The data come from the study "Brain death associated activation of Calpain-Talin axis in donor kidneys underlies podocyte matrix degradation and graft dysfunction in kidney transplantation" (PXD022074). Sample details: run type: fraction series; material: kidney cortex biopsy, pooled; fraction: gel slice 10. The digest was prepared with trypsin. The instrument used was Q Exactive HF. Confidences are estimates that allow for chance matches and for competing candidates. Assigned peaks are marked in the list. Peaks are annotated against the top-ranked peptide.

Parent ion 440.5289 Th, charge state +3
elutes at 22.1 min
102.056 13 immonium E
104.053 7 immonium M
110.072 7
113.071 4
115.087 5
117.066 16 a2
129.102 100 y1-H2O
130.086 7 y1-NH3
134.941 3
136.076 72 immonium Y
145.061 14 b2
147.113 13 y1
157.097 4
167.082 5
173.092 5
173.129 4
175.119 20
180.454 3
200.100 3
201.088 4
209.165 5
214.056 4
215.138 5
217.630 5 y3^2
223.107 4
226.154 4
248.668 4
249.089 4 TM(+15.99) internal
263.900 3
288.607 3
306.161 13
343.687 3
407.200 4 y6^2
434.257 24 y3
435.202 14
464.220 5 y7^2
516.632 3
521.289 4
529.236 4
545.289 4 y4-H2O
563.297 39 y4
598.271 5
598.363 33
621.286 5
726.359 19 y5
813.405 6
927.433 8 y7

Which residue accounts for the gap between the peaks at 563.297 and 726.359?
Taking the difference yields 163.062, in agreement with tyrosine (Y), residue mass 163.063.

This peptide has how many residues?
11 residues long.

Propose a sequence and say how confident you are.
SGTM(+15.99)NSYEMRK [99%]

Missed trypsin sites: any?
1, namely after R10.

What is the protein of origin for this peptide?
Calpain-2 catalytic subunit (CAPN2, P17655), residues 619 to 629.

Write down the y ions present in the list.
y1, y3, y4, y5, y6 and y7.